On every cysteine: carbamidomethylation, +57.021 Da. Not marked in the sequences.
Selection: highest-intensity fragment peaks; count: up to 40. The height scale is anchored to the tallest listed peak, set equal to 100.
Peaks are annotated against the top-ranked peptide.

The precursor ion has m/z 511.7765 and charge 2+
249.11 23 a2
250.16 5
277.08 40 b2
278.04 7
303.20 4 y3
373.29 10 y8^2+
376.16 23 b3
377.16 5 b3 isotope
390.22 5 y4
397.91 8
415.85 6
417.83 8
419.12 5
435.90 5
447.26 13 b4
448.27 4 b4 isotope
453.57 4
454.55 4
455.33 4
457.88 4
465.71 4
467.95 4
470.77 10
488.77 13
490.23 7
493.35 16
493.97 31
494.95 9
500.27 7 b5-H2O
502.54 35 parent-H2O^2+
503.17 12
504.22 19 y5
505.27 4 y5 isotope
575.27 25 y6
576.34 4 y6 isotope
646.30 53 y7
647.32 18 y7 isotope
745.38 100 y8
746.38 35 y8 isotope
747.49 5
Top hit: IYVAANSGAR at M+1 (confidence 0.90) or YGGLKMPTR (confidence 0.05)
Mods: none
Elemental formula: C44H72N14O14
Calculated mass: 1020.5352 Da
Intensity explained: 71%
Bond coverage: 6 of 9
Residues the ladder does not order: I1-Y2, G8-R10

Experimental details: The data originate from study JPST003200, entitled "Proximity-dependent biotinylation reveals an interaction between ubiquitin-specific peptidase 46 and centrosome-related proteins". Organism of origin: Mus musculus. The sample: strain: Neuro2a; material: cells; treatment: biotin; extract: streptavidin pull-down, SDS-PAGE gel slice, in-gel trypsin digest; method: nanoLC C18, LTQ-Orbitrap Velos Pro, data-dependent CID. Protease used: trypsin. Fragment m/z values are accurate only to about 0.5.